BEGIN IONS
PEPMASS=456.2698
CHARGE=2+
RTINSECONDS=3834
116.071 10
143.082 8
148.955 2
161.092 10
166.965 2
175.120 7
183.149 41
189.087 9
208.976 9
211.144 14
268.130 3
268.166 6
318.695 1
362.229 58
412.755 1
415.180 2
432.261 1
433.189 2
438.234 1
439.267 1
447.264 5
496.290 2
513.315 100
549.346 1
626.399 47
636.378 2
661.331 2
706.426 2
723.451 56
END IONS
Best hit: STPLGPLAR
Posterior probability: 0.99
Close rivals: n/a
Formula: C40H70N12O12; Bond coverage: 5 of 8; Measured neutral mass: 910.525 Da; Order not shown by the fragments: G5-A8
Assigned peaks: [(513.315, "y5"), (362.229, "y7²⁺"), (723.451, "y7"), (626.399, "y6"), (183.149, "int(PL-CO)"), (211.144, "int(PL)"), (161.092, "a2"), (189.087, "b2"), (175.120, "y1"), (268.166, "int(PLG)"), (447.264, "precursor-H2O²⁺"), (268.130, "b3-H2O"), (706.426, "y7-NH3"), (496.290, "y5-NH3"), (438.234, "b5-H2O"), (439.267, "y4-NH3"), (412.755, "y8²⁺")]

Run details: The sample was prepared from Homo sapiens. Fragmentation technique: HCD.